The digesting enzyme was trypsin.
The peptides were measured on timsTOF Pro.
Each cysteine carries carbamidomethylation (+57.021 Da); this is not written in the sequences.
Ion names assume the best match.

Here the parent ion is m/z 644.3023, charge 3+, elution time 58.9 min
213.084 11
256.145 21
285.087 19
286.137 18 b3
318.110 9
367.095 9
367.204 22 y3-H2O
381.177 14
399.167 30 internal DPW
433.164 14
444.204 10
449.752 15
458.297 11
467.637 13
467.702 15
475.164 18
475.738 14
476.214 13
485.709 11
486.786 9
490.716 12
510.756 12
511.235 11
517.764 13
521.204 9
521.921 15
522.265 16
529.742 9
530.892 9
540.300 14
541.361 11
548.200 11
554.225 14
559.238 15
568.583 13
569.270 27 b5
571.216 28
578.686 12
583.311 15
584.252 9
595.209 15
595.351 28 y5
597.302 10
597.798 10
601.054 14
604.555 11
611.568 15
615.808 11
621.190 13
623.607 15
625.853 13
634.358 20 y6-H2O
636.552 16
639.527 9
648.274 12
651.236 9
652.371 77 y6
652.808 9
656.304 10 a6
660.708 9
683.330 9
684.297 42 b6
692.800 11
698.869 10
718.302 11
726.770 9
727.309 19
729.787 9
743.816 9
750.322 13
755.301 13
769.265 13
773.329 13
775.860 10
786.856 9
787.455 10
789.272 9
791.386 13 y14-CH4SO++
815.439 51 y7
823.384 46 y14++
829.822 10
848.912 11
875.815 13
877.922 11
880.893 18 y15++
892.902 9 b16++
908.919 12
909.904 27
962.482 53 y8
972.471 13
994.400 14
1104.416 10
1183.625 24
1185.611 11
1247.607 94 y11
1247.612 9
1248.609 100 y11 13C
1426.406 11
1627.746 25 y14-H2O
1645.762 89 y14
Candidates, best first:
  IGDPWDPSTM[+15.9949]YGPLHTK (99%)
Modifications: oxidation on M10
Chemical formula: C87H127N21O27S
Error: -4.2 ppm
Explained intensity: 43%
Measured neutral mass: 1929.885 Da
Order not shown by the fragments: I1-G2, P4-W5, P7-T9, P13-T16